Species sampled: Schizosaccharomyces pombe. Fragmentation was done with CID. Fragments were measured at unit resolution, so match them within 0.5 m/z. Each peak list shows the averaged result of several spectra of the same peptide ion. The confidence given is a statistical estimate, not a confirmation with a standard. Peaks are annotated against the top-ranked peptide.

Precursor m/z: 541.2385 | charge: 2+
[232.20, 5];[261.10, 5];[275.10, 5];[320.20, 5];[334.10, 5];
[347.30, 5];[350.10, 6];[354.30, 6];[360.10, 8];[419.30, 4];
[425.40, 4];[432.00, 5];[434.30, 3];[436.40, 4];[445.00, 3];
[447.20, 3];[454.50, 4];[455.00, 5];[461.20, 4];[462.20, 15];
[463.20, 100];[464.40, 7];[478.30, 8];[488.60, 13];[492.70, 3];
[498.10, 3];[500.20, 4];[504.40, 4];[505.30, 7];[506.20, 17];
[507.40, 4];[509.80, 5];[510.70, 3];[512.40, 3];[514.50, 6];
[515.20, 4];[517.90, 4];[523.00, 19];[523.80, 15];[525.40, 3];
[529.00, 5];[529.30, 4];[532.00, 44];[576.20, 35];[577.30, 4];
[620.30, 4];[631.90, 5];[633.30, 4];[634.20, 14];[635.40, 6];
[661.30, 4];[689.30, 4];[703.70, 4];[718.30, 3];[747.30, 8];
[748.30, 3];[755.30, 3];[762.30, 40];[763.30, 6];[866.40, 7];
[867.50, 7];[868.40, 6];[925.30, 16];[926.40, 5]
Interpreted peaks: 232.20 is y2; 462.20 is y4; 576.20 is y5; 762.30 is y6; 925.30 is y7; 463.20 is y7^2+; 320.20 is b3; 506.20 is b4; 620.30 is b5; 718.30 is b6-NH3; 478.30 is a4; 532.00 is precursor-H2O^2+; 507.40 is b4 iso1; 577.30 is y5 iso1; 763.30 is y6 iso1; 926.40 is y7 iso1
Rank 1: GVYWNDDGR (very strong)
Theoretical neutral mass: 1080.4625 Da; Explained intensity: 54%; Protein match: Probable coatomer subunit beta' (sec27, O42937); Location: 467-475; Stretches of unproven order: G1-V2, G8-R9